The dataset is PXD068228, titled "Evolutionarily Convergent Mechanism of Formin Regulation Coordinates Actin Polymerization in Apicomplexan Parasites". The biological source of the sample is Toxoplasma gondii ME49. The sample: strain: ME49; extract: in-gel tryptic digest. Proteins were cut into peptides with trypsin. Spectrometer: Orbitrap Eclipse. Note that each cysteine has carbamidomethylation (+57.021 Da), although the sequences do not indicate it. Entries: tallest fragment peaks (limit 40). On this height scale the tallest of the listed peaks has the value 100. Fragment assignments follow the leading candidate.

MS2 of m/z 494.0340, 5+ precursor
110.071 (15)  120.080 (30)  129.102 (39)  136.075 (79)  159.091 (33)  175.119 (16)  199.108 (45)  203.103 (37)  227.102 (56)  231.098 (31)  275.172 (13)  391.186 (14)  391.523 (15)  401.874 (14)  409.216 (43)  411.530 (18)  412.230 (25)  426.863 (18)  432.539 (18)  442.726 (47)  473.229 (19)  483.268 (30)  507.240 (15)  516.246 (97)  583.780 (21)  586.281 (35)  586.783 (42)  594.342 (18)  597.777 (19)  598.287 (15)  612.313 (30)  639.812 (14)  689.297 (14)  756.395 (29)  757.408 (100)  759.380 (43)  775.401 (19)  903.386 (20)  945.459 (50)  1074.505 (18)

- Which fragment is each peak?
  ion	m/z
y2 +QK	275.172
y3 +H	412.230
y4 +A	483.268
y5 +E	612.313
y6 +F	759.380
y7 +W	945.459
y7++	473.229
y8 +E	1074.505
y9++ +P	586.281
y9+++	391.186
b8++	442.726
b9++ +M(ox)	516.246
b10++ +Y	597.777
b11+++ +T	432.539
y1-H2O	129.102
b2-NH3	199.108
b9-H2O++	507.240
internal TT	203.103
internal PE	227.102
internal PEWFE	689.297
immonium H	110.071
immonium F	120.080
immonium Y	136.075
immonium W	159.091
y9+++ 13C	391.523
y9++ 13C	586.783

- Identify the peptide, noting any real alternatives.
  #1 KSTVTTHEM(ox)YTPEWFEAHQK | very high

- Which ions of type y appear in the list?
  y2, y3, y4, y5, y6, y7, y8 and y9.

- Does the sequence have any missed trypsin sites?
  1, C-terminal to K1.

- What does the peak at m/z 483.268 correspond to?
  The peak at m/z 483.268 is y4: the last 4 residues (AHQK), charge 1+.

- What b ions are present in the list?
  b8, b9, b10 and b11.